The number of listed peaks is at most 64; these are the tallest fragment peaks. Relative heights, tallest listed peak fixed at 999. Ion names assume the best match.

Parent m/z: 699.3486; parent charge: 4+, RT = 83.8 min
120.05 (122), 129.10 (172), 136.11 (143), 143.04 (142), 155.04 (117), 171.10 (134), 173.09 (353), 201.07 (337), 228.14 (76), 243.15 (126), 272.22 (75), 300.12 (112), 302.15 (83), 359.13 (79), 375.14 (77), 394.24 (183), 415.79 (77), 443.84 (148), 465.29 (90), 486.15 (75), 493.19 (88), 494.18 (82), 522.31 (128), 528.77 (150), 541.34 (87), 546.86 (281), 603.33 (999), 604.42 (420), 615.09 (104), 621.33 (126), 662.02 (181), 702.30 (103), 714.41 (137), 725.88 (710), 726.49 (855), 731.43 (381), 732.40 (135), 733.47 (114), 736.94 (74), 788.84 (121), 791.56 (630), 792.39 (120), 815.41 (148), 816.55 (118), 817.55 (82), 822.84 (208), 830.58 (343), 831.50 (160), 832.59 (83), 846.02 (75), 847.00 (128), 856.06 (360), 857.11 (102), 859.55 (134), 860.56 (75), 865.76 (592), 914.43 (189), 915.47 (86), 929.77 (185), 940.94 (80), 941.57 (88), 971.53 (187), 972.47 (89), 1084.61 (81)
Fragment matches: y(2) +PR (272.22); y(3) +S (359.13); y(5) +PF (603.33); y(6) +K (731.43); y(7) +V (830.58); y(7)^2+ (415.79); y(9)^2+ +YV (546.86); y(11)^2+ +DD (662.02); y(13)^2+ +GA (725.88); y(14)^2+ +M (791.56); y(15)^2+ +E (856.06); y(17)^2+ +GL (940.94); y(23)^3+ (865.76); b(2) +AE (201.07); b(6) (702.30); b(7) +I (815.41); b(8) +V (914.43); b(9) +G (971.53); b(9)^2+ (486.15); b(10) +L (1084.61); b(14)^2+ (736.94); y(6)-17 (714.41); a(2) (173.09); a(3) or y(5)^2+ (302.15); y(8)^2+ or y(12)^3+ (465.29); immonium F (120.05); immonium Y (136.11); y(5) iso1 (604.42); y(6) iso1 (732.40); y(7) iso1 (831.50); b(8) iso1 (915.47); b(9) iso1 (972.47)
Peptide: AEETDRIVGLEMGADDYVVKPFSPR
Confidence: 99%
Runners-up: none close
Elemental formula: C122H192N32O41S; Calculated mass: 2793.3643 Da; Intensity explained: 63%; Bonds covered: 15 of 24; Measured neutral mass: 2793.365 Da

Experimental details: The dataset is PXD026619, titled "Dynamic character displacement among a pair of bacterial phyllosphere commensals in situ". Species in the dataset: Rhizobium sp. Leaf68 and Sphingomonas sp. Leaf257. Enzymatic digestion was performed using trypsin. Run on Orbitrap Fusion, fragmented with HCD. Fragment tolerance: 0.5 m/z.